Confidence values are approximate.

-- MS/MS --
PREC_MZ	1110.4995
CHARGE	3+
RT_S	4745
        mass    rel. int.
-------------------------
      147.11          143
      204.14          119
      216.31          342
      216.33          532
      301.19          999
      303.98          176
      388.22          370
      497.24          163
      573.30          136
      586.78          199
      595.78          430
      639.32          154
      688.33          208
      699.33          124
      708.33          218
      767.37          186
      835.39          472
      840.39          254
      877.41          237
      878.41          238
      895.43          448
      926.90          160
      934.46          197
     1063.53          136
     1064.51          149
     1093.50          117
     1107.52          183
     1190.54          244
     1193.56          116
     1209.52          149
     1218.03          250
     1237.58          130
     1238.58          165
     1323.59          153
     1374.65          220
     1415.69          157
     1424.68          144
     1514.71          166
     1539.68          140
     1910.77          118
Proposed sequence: GGPEGVAAQGAPSVGNAGPTDSEMEEVFDNASPGK
Probability: 90%
Lower-ranked matches: none close
Elemental formula: C138H213N39O55S | Calculated monoisotopic mass: 3328.4790 Da | Share of listed intensity explained: 50% | Cleavages seen: 13 of 34 | Taxon: Bos taurus | Residues whose order the peaks leave open: G1-V6, A7-Q9, G10-A11, P12-G18, P19-E23, M24-E26, N30-A31
Annotation:
301.19  y3+
835.39  y8+
895.43  b11+
388.22  y4+
1218.03  y24++
878.41  b11-H2O+ M+1
877.41  b11-H2O+
688.33  y7+
934.46  y9+
767.37  b9+
497.24  b6+
926.90  y17++
1323.59  y12+
1209.52  y24-NH3++
147.11  y1+
573.30  y6+
204.14  y2+

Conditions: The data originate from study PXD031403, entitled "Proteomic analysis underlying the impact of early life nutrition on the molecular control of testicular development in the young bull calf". Sample: Bos taurus. Conditions of this sample: material: testes parenchyma. Proteins were cut into peptides with trypsin. The instrument in this experiment was Q Exactive; ions were fragmented by HCD.